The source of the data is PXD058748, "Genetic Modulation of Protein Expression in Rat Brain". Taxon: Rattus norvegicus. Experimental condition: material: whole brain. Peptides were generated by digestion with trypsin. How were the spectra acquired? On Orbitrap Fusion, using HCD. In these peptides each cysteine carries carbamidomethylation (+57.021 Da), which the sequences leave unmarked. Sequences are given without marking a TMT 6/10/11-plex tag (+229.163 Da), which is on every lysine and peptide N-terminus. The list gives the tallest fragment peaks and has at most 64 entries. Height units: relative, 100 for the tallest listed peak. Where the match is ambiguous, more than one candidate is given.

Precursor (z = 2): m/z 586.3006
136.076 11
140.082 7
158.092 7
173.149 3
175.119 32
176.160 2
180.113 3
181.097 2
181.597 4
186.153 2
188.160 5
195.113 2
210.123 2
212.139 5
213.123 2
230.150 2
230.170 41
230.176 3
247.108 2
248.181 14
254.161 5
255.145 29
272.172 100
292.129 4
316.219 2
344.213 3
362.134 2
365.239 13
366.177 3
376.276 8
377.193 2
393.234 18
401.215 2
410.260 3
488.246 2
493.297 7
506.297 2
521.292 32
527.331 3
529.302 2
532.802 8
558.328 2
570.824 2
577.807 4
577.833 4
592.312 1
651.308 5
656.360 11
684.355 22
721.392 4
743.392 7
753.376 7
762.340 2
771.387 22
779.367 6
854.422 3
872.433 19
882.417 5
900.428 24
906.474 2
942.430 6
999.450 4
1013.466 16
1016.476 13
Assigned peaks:
mz,ion
175.119,y_1
272.172,y_2
401.215,y_3
488.246,y_4
651.308,y_5
779.367,y_6
393.234,b_1
521.292,b_2
684.355,b_3
771.387,b_4
900.428,b_5
158.092,y_1-NH3
254.161,y_2-H2O
255.145,y_2-NH3
762.340,y_6-NH3
753.376,b_4-H2O
882.417,b_5-H2O
365.239,a_1
493.297,a_2
656.360,a_3
743.392,a_4
872.433,a_5
292.129,QY internal
136.076,imm. Y
230.170,intact tag
Possible peptides:
  YQYSEPR, probability 99%
Calculated mass: 1170.5872 Da | Explained intensity: 74% | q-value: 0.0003 | From protein: AMP deaminase 3 (Ampd3, O09178) | Location: 431-437 | Precursor neutral mass: 1170.587 Da